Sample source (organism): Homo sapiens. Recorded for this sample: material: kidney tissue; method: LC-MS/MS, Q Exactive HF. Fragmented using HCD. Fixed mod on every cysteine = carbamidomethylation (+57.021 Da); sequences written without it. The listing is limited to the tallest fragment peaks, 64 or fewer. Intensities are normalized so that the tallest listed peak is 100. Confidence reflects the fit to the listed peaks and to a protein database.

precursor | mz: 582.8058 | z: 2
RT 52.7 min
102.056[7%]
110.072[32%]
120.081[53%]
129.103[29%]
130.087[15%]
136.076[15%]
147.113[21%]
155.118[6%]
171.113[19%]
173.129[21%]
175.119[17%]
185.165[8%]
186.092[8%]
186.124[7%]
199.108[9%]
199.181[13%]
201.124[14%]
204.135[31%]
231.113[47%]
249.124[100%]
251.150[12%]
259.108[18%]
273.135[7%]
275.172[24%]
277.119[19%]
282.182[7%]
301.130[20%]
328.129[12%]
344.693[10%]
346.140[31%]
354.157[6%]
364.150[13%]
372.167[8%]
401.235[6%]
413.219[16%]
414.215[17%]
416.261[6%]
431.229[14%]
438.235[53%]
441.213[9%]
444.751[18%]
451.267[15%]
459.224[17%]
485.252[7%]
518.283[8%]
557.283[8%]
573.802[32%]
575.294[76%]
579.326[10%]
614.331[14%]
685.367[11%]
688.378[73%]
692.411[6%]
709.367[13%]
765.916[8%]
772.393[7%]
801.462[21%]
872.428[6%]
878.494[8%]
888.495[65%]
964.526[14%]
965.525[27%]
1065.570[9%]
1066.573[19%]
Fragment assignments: 147.11 is y1; 204.14 is y2; 275.17 is y3; 438.24 is y4; 575.29 is y5; 688.38 is y6; 344.69 is y6(2+); 801.46 is y7; 401.24 is y7(2+); 888.50 is y8; 444.75 is y8(2+); 518.28 is y9(2+); 277.12 is b2; 364.15 is b3; 129.10 is y1-H2O; 130.09 is y1-NH3; 186.12 is y2-H2O; 259.11 is b2-H2O; 346.14 is b3-H2O; 459.22 is b4-H2O; 709.37 is b6-H2O; 872.43 is b7-H2O; 102.06 is a1; 249.12 is a2; 573.80 is prec-H2O(2+); 173.13 is int(SI-CO); 201.12 is int(SI); 251.15 is int(IH); 273.14 is int(HY-CO); 301.13 is int(HY); 372.17 is int(HYA); 414.22 is int(IHY); 451.27 is int(SIIH); 485.25 is int(IHYA); 110.07 is imm. H; 120.08 is imm. F; 136.08 is imm. Y
Top candidate: EFSIIHYAGK - very high, 99%
Mods: none; Precursor mass error: -0.4 ppm; Matched intensity: 73%; Cleavages seen: 9 of 9; Protein's organism: Homo sapiens; Measured neutral mass: 1163.597 Da